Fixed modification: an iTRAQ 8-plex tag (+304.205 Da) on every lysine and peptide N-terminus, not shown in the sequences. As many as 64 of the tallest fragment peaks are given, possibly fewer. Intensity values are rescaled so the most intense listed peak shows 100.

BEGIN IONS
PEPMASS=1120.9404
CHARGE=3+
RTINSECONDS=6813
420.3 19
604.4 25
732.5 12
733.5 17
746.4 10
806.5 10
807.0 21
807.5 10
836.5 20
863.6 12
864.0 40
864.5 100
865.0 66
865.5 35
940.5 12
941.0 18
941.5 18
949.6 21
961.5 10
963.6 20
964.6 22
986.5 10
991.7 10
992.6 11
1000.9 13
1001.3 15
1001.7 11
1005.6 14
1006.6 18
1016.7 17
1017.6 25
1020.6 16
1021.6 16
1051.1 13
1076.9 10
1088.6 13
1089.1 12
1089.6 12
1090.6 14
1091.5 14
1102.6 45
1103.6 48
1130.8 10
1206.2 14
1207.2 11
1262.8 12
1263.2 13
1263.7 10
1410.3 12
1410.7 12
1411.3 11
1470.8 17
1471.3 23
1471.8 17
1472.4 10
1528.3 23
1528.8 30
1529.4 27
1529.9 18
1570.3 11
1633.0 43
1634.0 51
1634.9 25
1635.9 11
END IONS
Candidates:
  N(+0.98)GFIQSLKDDPSQSANVLGEAQK via the M+1 peak	40%
Observed mass: 3359.799 Da (M+1 peak)
Peak assignments:
b1: 420.3
b9^2: 807.0
y5: 836.5
b10^2: 864.5
y6: 949.6
b13^2: 1020.6
b15-H2O^2: 1090.6
b17^2: 1206.2
b18^2: 1262.8
y22^2: 1471.3
y13: 1633.0
y13+i: 1634.0

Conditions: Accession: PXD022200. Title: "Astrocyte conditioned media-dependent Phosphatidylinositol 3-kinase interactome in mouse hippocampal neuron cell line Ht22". The sample was obtained from Mus musculus. Experimental condition: strain: Ht22; material: cells; extract: PI3K p85 immunoprecipitate; mixed channels: astrocyte conditioned media x3, cell-free media x3, blocking-peptide negative control. Proteins were subjected to digestion with trypsin. Tandem mass spectra were obtained on Orbitrap Fusion by means of CID fragmentation. Fragment tolerance: 0.5 m/z.